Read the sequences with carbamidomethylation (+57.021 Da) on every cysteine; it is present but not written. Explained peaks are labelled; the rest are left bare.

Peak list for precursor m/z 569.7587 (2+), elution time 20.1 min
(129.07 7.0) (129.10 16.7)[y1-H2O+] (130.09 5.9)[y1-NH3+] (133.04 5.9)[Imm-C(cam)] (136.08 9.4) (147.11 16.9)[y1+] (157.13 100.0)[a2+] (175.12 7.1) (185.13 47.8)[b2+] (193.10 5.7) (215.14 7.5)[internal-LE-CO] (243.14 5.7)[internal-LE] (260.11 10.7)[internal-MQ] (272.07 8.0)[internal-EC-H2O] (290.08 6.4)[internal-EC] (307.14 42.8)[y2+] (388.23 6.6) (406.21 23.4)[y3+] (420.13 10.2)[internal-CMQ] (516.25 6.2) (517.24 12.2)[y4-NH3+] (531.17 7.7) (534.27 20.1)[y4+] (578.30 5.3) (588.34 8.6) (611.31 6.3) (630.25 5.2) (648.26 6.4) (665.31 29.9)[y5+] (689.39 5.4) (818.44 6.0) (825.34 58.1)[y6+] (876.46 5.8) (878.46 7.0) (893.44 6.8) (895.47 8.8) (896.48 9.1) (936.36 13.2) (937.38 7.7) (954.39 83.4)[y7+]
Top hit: ALECMQVCK
Probability: 99%
Mods: only the fixed ones; Molecular formula: C45H79N13O15S3; Calculated monoisotopic mass: 1137.4981 Da; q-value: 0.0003; Taxon: Homo sapiens; Order not fixed by the main ion series: A1-L2

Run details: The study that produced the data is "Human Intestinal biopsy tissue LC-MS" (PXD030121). Sample species: Homo sapiens. Recorded for this sample: material: colon biopsy tissue; clinical group: severe ulcerative colitis; treatment: none (no infliximab history). The digest was prepared with trypsin. Acquisition: HCD on Orbitrap Exploris 480.